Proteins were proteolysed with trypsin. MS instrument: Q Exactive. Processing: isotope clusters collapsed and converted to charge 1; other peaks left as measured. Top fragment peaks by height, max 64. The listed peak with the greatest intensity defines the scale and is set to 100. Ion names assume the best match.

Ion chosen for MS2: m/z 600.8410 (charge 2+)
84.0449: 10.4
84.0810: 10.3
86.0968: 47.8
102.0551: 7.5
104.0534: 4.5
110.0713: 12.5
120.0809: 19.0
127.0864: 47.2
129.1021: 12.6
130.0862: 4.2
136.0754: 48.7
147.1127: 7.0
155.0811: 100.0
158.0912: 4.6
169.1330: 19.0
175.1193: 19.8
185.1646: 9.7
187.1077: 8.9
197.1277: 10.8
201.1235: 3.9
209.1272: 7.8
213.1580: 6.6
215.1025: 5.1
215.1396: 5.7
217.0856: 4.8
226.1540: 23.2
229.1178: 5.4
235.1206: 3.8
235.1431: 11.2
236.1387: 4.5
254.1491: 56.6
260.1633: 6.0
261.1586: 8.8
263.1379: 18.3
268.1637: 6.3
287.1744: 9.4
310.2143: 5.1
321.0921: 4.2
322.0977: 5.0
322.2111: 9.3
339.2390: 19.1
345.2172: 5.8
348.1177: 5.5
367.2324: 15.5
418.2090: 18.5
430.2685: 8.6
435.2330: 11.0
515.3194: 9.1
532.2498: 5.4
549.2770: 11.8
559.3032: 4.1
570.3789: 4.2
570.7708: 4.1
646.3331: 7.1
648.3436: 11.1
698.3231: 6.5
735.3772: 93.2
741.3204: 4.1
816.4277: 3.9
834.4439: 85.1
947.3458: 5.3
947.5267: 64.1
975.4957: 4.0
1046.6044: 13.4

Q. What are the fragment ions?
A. 175.1193 -> y1, 435.2330 -> y3, 549.2770 -> y4, 648.3436 -> y5, 735.3772 -> y6, 834.4439 -> y7, 947.5267 -> y8, 1046.6044 -> y9, 155.0811 -> b2, 254.1491 -> b3, 367.2324 -> b4, 158.0912 -> y1-NH3, 418.2090 -> y3-NH3, 532.2498 -> y4-NH3, 816.4277 -> y7-H2O, 236.1387 -> b3-H2O, 127.0864 -> a2, 226.1540 -> a3, 339.2390 -> a4, 169.1330 -> internal PV-CO, 185.1646 -> internal VL-CO, 187.1077 -> internal VS, 197.1277 -> internal PV, 213.1580 -> internal VL, 310.2143 -> internal PVL, 86.0968 -> imm L/I, 136.0754 -> imm Y

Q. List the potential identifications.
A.
  GPVLVSVNPYR | 99%

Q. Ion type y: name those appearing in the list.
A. y1, y3, y4, y5, y6, y7, y8 and y9.

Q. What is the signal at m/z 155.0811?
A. That's b2 at m/z 155.0811, in other words the first 2 residues (GP), charge 1+.

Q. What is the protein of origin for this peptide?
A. Unconventional myosin-Ic (Myo1c, Q63355), residues 62 to 72.